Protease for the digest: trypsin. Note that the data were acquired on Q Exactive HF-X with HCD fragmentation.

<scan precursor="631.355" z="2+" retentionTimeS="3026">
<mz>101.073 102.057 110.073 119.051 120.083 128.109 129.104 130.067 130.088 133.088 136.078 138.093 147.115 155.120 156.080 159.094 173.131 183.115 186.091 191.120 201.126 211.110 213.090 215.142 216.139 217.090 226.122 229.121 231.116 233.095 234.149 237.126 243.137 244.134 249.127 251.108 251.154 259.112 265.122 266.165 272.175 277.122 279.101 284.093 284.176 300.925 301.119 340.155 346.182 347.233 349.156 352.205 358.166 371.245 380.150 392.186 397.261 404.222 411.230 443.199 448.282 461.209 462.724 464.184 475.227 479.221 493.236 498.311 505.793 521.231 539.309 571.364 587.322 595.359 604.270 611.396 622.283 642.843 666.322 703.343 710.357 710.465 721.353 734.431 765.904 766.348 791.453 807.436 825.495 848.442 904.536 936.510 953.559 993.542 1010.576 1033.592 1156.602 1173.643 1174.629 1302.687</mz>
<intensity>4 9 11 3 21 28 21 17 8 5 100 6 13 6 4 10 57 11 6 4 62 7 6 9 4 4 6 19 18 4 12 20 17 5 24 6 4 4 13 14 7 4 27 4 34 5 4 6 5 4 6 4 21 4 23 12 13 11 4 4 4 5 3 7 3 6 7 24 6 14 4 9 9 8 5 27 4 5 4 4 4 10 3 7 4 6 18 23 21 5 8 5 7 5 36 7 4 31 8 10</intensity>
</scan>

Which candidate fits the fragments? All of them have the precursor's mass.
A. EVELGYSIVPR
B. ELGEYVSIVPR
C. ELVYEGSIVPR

Candidate A, EVELGYSIVPR. Matched b and y fragment ions: 8 for A, 4 for B and 4 for C.

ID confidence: near certain
Peak assignments: y2 = 272.18, y3 = 371.25, y5 = 571.36, y6 = 734.43, y7 = 791.45, y8 = 904.54, y9 = 1033.59, b2 = 229.12, b3 = 358.17, b2-H2O = 211.11, b3-H2O = 340.16, a1 = 102.06, a2 = 201.13, immonium Y = 136.08
Looks chimeric with: VTYDLEYGQDVLTIHK (3+, m/z 632.00): y1 = 147.12, y2 = 284.18, y3 = 397.26, b4 = 479.22, y4 = 498.31, y5 = 611.40, y6 = 710.47, b6 = 721.35, y7 = 825.50, y8 = 953.56, y9 = 1010.58, y10 = 1173.64, y11 = 1302.69